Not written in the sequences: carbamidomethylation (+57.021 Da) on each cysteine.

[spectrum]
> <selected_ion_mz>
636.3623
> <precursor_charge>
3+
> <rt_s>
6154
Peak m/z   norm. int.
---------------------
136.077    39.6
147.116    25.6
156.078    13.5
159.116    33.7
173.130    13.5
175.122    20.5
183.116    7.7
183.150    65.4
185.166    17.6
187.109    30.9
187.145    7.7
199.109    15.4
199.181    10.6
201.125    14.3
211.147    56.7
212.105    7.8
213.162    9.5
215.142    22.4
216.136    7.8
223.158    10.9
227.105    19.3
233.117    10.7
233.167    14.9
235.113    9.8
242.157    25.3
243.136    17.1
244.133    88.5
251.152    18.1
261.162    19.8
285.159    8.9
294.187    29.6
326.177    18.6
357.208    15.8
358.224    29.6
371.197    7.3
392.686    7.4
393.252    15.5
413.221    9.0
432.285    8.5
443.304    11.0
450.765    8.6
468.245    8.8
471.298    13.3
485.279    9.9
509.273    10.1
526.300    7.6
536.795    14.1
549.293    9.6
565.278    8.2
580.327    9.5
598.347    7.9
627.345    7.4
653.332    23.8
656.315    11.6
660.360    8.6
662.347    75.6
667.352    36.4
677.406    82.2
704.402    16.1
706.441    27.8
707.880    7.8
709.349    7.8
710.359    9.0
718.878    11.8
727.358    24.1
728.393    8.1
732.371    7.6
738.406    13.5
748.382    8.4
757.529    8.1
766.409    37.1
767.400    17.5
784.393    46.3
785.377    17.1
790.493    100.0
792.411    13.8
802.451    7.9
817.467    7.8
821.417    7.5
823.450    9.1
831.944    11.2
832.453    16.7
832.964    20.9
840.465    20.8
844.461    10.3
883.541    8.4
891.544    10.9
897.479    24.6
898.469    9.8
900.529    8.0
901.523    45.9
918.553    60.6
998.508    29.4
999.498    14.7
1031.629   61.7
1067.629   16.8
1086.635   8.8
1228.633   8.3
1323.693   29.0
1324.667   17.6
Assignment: IPIFLPEVTIGAHQTDR
How sure: very strong
Modifications: none | Calculated mass: 1906.0312 Da | Error: +17.7 ppm | Explained intensity: 23% | Backbone bonds with an ion: 11 of 16 | Organism: Homo sapiens | Observed mass: 1906.065 Da
Fragment annotation: 175.122 y1; 183.150 a2; 211.147 b2; 392.686 y7++; 443.304 a4; 471.298 b4; 549.293 y10++; 653.332 y12-H2O++; 656.315 y5; 662.347 y12++; 709.349 y6-H2O; 710.359 y13-NH3++; 718.878 y13++; 727.358 y6; 792.411 y14++; 891.544 b8-H2O; 897.479 y16++; 998.508 y9; 1323.693 y12

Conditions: The material is from Homo sapiens. Experimental condition: strain: HK-2; material: cells; treatment: sodium oxalate. The proteins had been digested by trypsin. These are HCD spectra acquired on Q Exactive.